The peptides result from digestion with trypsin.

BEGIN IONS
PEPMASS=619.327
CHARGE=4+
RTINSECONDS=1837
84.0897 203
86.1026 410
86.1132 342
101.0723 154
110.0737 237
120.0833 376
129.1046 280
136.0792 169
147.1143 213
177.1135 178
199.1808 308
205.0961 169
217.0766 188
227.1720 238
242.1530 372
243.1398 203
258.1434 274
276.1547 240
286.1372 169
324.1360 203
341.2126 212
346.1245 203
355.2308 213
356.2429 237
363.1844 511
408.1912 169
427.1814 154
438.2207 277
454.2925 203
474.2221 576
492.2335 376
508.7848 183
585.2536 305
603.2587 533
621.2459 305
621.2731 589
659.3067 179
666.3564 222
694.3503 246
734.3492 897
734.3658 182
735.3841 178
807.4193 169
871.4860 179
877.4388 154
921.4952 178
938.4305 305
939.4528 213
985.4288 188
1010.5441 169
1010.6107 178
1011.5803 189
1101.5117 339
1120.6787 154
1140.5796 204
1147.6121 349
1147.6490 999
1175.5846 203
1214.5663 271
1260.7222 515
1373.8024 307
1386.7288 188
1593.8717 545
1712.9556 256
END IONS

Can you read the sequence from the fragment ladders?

In neutral form, the 4+ precursor at m/z 619.327 has a mass of 2473.279 Da.

y ladder as read from the C-terminus, with water plus a proton (19.018) as the base:
y1 147.1143: +128.0965 = K
y2 276.1547: +129.0404 = E
y3 363.1844: +87.0297 = S
y4 492.2335: +129.0491 = E
y5 621.2731: +129.0396 = E
y6 734.3492: +113.0761 = L/I
y8 938.4305: +204.0813 = a gap, perhaps F + G
y9 1101.5117: +163.0812 = Y
MH+ exceeds the last y ion by 1372.77, corresponding to a gap, left open

b series, reading in from the N-terminus, initial value a proton (1.007):
b2 227.1720: +226.1647 = perhaps L/I + L/I
b3 355.2308: +128.0588 = Q
b4 454.2925: +99.0617 = V
b 1147.6490: +693.3565 = a gap, left open
b 1260.7222: +113.0732 = L/I
b 1373.8024: +113.0802 = L/I
b 1593.8717: +220.0693 = a gap, perhaps G + Y

Joining the ladders at b 1593.8717 and y 938.4305: 57.01 = G
Joining the ladders at b 1593.8717 and y 734.3492: 147.07 = F

The steps fix [226.1647 Da]QV[693.3565 Da]LLYGFLEESEK, where a mass stands for residues that they leave open. Leu and Ile weigh the same, so both are written L.

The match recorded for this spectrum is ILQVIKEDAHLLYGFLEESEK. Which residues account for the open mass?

226.1647: IL, 226.168 by calculation
693.3565: IKEDAH, 693.345 by calculation
The whole peptide comes to 2473.310 Da, against 2473.279 measured.

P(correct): 99%
Ions assigned:
- b10, 1147.6490
- y6, 734.3492
- y5, 621.2731
- y4-H2O, 474.2221
- b14, 1593.8717
- y5-H2O, 603.2587
- b11, 1260.7222
- y3, 363.1844
- imm(F), 120.0833
- y4, 492.2335
- y9, 1101.5117
- a2, 199.1808
- b12, 1373.8024
- y8, 938.4305
- y2-H2O, 258.1434
- y10, 1214.5663
- y2, 276.1547
- b2, 227.1720
- imm(H), 110.0737
- b3, 355.2308
- y1, 147.1143
- int(EES), 346.1245
- b4, 454.2925
- int(GF), 205.0961